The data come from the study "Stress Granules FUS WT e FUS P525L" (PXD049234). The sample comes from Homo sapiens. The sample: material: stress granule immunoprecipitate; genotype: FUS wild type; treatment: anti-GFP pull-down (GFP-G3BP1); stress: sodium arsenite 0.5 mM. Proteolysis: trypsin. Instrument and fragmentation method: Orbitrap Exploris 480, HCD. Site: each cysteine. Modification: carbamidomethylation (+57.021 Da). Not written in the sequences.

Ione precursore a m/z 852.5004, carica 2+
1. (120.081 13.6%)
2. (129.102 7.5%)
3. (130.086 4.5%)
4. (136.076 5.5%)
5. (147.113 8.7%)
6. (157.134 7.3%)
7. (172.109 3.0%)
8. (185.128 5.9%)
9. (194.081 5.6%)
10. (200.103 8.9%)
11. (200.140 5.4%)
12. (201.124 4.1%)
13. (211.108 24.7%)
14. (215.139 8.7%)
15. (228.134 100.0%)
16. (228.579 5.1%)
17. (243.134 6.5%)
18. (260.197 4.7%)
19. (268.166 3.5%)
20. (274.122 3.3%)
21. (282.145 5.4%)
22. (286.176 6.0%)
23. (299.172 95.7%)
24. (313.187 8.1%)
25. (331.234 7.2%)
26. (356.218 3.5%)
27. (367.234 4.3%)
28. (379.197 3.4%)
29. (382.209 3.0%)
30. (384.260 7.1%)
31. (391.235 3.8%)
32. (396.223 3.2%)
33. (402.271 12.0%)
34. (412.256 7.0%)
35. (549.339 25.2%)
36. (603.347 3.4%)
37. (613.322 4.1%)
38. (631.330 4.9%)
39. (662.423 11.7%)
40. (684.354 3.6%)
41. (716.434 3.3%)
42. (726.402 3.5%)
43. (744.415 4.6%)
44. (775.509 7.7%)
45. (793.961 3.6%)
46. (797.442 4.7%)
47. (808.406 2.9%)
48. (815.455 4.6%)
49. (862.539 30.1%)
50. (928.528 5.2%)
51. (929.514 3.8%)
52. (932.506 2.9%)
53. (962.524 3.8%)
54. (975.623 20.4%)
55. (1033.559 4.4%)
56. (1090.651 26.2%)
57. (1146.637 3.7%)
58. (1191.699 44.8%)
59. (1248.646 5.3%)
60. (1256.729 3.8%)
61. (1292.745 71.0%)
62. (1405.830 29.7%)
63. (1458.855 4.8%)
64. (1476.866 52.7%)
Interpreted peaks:
147.113 y(1) +K
260.197 y(2) +L
331.234 y(3) +A
402.271 y(4) +A
549.339 y(5) +F
662.423 y(6) +I
775.509 y(7) +L
862.539 y(8) +S
975.623 y(9) +I
1090.651 y(10) +D
1191.699 y(11) +T
1292.745 y(12) +T
1405.830 y(13) +L
1476.866 y(14) +A
228.134 b(2) +VQ
299.172 b(3) +A
412.256 b(4) +L
129.102 y(1)-H2O
130.086 y(1)-NH3
384.260 y(4)-H2O
1458.855 y(14)-H2O
793.961 y(15)-H2O^2+
211.108 b(2)-NH3
282.145 b(3)-NH3
200.140 a(2)
157.134 int. AL-CO
172.109 int. QA-CO
185.128 int. AL
200.103 int. QA
201.124 int. IS
215.139 int. LT
268.166 int. ALT-H2O
286.176 int. ALT
313.187 int. QAL
120.081 F immonium
First choice: VQALTTDISLIFAALK
Confidence: very strong
Molecular formula: C79H134N18O23; Calculated mass: 1702.9869 Da; Precursor error: -0.4 ppm; Share of listed intensity explained: 85%; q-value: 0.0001; Protein's organism: Homo sapiens; Measured neutral mass: 1702.986 Da